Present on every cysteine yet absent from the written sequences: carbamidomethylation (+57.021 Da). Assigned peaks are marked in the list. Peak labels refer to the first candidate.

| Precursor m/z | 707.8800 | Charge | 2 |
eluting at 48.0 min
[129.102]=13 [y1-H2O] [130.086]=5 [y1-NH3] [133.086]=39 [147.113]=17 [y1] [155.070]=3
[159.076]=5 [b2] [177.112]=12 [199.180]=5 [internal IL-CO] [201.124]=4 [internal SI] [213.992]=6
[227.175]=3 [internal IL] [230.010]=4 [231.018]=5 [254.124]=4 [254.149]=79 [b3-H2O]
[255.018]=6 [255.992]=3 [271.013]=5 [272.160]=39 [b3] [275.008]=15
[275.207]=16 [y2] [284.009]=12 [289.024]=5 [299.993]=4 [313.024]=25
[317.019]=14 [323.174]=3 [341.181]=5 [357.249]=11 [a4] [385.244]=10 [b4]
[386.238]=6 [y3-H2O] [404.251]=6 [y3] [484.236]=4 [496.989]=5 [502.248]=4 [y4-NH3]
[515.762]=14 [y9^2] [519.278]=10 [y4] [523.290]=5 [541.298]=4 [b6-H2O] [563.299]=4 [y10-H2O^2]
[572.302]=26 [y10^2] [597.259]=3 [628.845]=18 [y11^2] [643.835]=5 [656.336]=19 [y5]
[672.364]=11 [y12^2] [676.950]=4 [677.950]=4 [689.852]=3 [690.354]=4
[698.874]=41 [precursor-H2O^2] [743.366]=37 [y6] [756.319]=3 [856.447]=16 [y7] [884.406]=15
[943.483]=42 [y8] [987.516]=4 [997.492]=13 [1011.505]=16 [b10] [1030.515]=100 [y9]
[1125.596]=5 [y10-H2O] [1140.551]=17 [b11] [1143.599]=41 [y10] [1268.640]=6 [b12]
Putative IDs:
1. ASILSSLSHDEKK: 0.99
PTMs: none | Molecular formula: C60H103N17O22 | Precursor error: -0.6 ppm | Organism: Homo sapiens | Neutral mass: 1413.745 Da

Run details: The sample analysed here came from Homo sapiens. The fragments were produced by HCD.